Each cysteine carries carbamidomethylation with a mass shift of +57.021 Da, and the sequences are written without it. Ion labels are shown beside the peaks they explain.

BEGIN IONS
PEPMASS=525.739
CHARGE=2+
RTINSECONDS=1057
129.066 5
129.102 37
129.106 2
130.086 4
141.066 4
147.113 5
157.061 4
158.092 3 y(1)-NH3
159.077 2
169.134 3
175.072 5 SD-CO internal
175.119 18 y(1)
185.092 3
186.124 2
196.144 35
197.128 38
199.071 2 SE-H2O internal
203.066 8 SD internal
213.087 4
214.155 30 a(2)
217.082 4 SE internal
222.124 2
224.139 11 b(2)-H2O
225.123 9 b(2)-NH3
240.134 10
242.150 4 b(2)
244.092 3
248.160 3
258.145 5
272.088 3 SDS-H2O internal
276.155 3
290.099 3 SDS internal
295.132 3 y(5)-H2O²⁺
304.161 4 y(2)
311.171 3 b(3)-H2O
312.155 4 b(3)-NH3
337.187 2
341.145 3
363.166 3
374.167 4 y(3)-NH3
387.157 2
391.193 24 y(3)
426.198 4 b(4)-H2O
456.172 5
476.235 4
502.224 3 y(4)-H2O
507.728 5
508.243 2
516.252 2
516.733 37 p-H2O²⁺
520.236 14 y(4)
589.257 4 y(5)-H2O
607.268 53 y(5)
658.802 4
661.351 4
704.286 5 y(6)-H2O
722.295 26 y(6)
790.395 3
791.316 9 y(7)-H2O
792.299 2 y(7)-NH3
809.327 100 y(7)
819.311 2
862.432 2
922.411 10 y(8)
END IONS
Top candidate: QLSDSESER [confident, 99%]
PTMs: none | Bond coverage: 8 of 8 | Observed mass: 1049.463 Da

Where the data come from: The specimen is from Homo sapiens. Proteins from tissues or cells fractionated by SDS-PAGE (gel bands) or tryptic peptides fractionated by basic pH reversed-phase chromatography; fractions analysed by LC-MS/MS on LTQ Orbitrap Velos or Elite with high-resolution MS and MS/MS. Sample conditions: clinical group: histologically normal; time: adult; material: retina; extract: basic reversed-phase peptide fractionation; method: basic reversed-phase fractionation, LTQ Orbitrap Elite; fraction: 08. enzyme=trypsin. The fragments were produced by HCD.